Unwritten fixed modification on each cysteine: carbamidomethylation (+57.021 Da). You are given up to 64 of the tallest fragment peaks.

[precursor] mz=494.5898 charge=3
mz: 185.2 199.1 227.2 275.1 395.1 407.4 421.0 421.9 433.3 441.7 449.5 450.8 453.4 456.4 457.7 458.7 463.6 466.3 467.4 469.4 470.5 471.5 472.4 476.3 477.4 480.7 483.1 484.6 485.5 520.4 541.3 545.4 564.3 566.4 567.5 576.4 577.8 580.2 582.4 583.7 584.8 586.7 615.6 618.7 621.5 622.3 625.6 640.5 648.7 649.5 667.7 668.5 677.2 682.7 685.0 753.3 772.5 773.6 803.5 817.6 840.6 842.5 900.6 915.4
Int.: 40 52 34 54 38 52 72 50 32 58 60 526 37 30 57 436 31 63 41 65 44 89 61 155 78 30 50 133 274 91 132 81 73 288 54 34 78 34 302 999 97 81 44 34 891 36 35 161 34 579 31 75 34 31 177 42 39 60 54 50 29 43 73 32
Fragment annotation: {"541.3": "y4", "640.5": "y5 +V", "803.5": "y6 +Y", "900.6": "y7 +P", "450.8": "y7²⁺", "469.4": "b4", "582.4": "b5 +L", "842.5": "b7 +PY", "471.5": "b8²⁺ +V", "668.5": "b11²⁺ +K(+8.01)EE"}
Candidate peptides:
#1 HM(+15.99)ALLPYVK(+8.01)EEQ (confidence 98%)
PTMs: oxidation on M2 and a heavy SILAC label on K9; Theoretical neutral mass: 1480.7476 Da; Precursor mass error: +0.0 ppm; Matched intensity: 20%; Bonds covered: 6 of 11; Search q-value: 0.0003; Protein: Small ribosomal subunit protein bS18 (rpsR, A6QE49); Position in protein: 69-80; Protein's organism: Staphylococcus aureus

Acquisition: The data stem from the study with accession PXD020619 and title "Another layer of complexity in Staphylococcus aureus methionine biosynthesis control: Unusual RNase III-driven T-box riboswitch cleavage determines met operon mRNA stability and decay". Origin (species): Staphylococcus aureus subsp. aureus str. Newman. The sample was digested using trypsin. The fragmentation method was CID. Fragment masses are of low resolution, good to about 0.5 m/z.